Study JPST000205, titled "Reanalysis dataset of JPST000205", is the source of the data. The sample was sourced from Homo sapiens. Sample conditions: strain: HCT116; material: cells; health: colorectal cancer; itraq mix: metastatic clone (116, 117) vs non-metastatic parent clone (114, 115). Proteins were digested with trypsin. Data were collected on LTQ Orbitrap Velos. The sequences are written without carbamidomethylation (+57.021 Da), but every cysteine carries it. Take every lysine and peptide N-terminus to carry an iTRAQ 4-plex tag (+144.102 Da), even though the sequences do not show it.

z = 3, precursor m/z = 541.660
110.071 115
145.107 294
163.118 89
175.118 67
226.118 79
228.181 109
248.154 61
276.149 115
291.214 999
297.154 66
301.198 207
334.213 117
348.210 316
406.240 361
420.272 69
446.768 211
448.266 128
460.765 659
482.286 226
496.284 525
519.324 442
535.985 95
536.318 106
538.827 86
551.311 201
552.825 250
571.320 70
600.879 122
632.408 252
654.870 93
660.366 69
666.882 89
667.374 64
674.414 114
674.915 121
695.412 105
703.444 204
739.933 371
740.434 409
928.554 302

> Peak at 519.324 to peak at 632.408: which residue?
The gap comes to 113.084. The residue that fits is leucine or isoleucine (L/I), residue mass 113.084.

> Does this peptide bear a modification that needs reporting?
None to report.

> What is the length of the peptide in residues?
It contains 10 residues.

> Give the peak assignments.
291.214 is y1 +K, 406.240 is y2 +D, 519.324 is y3 +L, 632.408 is y4 +L, 703.444 is y5 +A, 928.554 is y7 +PQ, 600.879 is y8(2+) +K, 674.414 is y9(2+) +F, 276.149 is b1 +M, 695.412 is b3 +FK, 348.210 is b3(2+), 460.765 is b5(2+) +PQ, 496.284 is b6(2+) +A, 552.825 is b7(2+) +L, 666.882 is b9(2+) +LD, 248.154 is a1, 535.985 is parent-17(3+), 226.118 is internal-PQ, 297.154 is internal-PQA, 420.272 is internal-FK, 145.107 is cleaved tag, 536.318 is parent-17(3+) 13C, 667.374 is b9(2+) 13C, 674.915 is y9(2+) 13C

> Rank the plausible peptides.
MFKPQALLDK
Est. probability: 0.99

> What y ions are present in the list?
y1, y2, y3, y4, y5, y7, y8 and y9.